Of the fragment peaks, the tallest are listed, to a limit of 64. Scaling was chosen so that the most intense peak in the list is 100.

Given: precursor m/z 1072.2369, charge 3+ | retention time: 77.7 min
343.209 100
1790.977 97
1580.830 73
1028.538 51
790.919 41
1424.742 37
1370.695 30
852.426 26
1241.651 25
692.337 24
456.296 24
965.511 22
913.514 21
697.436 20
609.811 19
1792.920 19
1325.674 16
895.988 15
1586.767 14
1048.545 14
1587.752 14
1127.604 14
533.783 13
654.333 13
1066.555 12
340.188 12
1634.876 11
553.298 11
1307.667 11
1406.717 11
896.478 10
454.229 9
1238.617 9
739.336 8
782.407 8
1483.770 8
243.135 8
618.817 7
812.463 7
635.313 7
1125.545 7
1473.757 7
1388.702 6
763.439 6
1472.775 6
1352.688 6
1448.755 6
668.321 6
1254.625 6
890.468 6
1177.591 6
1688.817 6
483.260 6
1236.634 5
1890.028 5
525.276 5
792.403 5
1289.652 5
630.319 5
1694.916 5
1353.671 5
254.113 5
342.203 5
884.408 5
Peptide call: AYDKFNILTSTAVPLPIENVDTDQIIPAR 99%
Modified residues: none | Mass error: -1.0 ppm | Cleavages seen: 17 of 28 | Precursor neutral mass: 3213.689 Da
Labelled peaks:
343.209 100 "y3"
1790.977 97 "y16"
1580.830 73 "y14"
1028.538 51 "y9"
790.919 41 "y14(2+)"
1424.742 37 "b13"
1370.695 30 "y12"
852.426 26 "b7"
1241.651 25 "y11"
692.337 24 "?"
456.296 24 "y4"
965.511 22 "b8"
913.514 21 "y8"
697.436 20 "y6"
609.811 19 "?"
1792.920 19 "?"
1325.674 16 "b12"
895.988 15 "y16(2+)"
1586.767 14 "?"
1048.545 14 "b9-H2O"
1587.752 14 "?"
1127.604 14 "y10"
533.783 13 "b9(2+)"
654.333 13 "b12-H2O(2+)"
1066.555 12 "b9"
340.188 12 "int PIE"
1634.876 11 "b15"
553.298 11 "int PIENV"
1307.667 11 "b12-H2O"
1406.717 11 "?"
896.478 10 "y8-NH3"
454.229 9 "int PIEN"
1238.617 9 "?"
739.336 8 "b6"
782.407 8 "y14-NH3(2+)"
1483.770 8 "y13"
243.135 8 "int IE"
618.817 7 "b11-H2O(2+)"
812.463 7 "y7"
635.313 7 "?"
1125.545 7 "?"
1473.757 7 "?"
1388.702 6 "?"
763.439 6 "?"
1472.775 6 "?"
1352.688 6 "y12-H2O"
1448.755 6 "?"
668.321 6 "?"
1254.625 6 "?"
890.468 6 "?"
1177.591 6 "?"
1688.817 6 "?"
483.260 6 "b8(2+)"
1236.634 5 "b11-H2O"
1890.028 5 "y17"
525.276 5 "?"
792.403 5 "?"
1289.652 5 "?"
630.319 5 "?"
1694.916 5 "?"
1353.671 5 "y12-NH3"
254.113 5 "?"
342.203 5 "?"
884.408 5 "?"

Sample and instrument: Species: Maribacter sp. MAR_2009_72. For digestion, trypsin was used. Tandem mass spectra were obtained on Q Exactive HF by means of HCD fragmentation.